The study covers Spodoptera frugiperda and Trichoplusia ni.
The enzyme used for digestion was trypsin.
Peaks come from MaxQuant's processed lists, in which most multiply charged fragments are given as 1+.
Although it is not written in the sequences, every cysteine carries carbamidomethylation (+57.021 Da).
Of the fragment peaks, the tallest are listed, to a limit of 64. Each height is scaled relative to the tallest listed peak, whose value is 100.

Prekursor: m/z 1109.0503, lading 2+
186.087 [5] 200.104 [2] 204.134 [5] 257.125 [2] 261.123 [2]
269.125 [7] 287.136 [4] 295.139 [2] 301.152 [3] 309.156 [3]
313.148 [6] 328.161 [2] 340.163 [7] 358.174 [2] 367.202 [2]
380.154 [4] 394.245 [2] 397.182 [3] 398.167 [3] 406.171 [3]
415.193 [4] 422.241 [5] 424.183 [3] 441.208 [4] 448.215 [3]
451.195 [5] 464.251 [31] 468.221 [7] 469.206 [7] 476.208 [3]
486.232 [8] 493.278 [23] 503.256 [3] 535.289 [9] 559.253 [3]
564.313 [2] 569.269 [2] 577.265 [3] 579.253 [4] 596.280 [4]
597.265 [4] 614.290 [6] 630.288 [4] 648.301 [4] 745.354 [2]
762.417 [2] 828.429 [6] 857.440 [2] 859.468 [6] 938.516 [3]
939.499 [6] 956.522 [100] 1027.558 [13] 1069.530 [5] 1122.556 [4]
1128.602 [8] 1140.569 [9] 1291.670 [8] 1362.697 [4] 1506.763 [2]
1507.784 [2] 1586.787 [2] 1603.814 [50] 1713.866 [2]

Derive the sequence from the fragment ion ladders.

The precursor at m/z 1109.0503, charge 2+, has a neutral mass of 2216.086 Da.

y ladder (C-terminus first), start = water + proton (19.018):
y2 204.134: +185.116 = possibly G + K
y3 367.202: +163.068 = Y
y4 464.251: +97.049 = P
y5 535.289: +71.038 = A
y7 762.417: +227.128 = possibly A + R, or L/I + N, or Q + V
y8 859.468: +97.051 = P
y9 956.522: +97.054 = P
y10 1027.558: +71.036 = A
y11 1128.602: +101.044 = T
y12 1291.670: +163.068 = Y
y13 1362.697: +71.027 = A
y15 1506.763: +144.066 = possibly G + S
y16 1603.814: +97.051 = P
Delta (MH+ - last y): 613.28 = a gap that this step does not resolve

b ions, from the N-terminus, starting at a proton (1.007):
b2 186.087: +185.080 = possibly A + N, or G + Q
b3 287.136: +101.049 = T
b4 358.174: +71.038 = A
b5 415.193: +57.019 = G
b6 486.232: +71.039 = A
b7 614.290: +128.058 = Q

These steps get as far as <gap 185.080>TAGAQP<gap 144.066>AYTAPP<gap 227.128>APY<gap 185.116>, leaving the gaps open.

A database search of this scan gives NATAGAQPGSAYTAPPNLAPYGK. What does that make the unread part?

NA weighs 185.080, for the gap of 185.080.
GS weighs 144.053, for the gap of 144.066.
NL weighs 227.127, for the gap of 227.128.
GK weighs 185.116, for the gap of 185.116.
Total: 2216.086 Da calculated, 2216.086 Da from the precursor.

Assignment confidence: confident, 99%
Fragment assignments: 956.522 is y9 | 1603.814 is y16 | 464.251 is y4 | 493.278 is internal PPNLA | 1027.558 is y10 | 535.289 is y5 | 486.232 is b6 | 1128.602 is y11 | 1291.670 is y12 | 269.125 is b3-H2O | 340.163 is b4-H2O | 469.206 is b6-NH3 | 468.221 is b6-H2O | 859.468 is y8 | 614.290 is b7 | 939.499 is y9-NH3 | 313.148 is internal PGSA | 186.087 is b2 | 422.241 is internal PPNL | 204.134 is y2 | 596.280 is b7-H2O | 597.265 is b7-NH3 | 1362.697 is y13 | 287.136 is b3 | 415.193 is b5 | 309.156 is internal PPN | 301.152 is internal ATAG | 397.182 is b5-H2O | 398.167 is b5-NH3 | 577.265 is internal PGSAYT | 200.104 is internal AQ | 1713.866 is y17-H2O | 1586.787 is y16-NH3 | 762.417 is y7 | 358.174 is b4 | 328.161 is internal AGAQ | 257.125 is internal GAQ | 857.440 is y17-H2O²⁺ | 367.202 is y3 | 261.123 is internal PY | 1506.763 is y15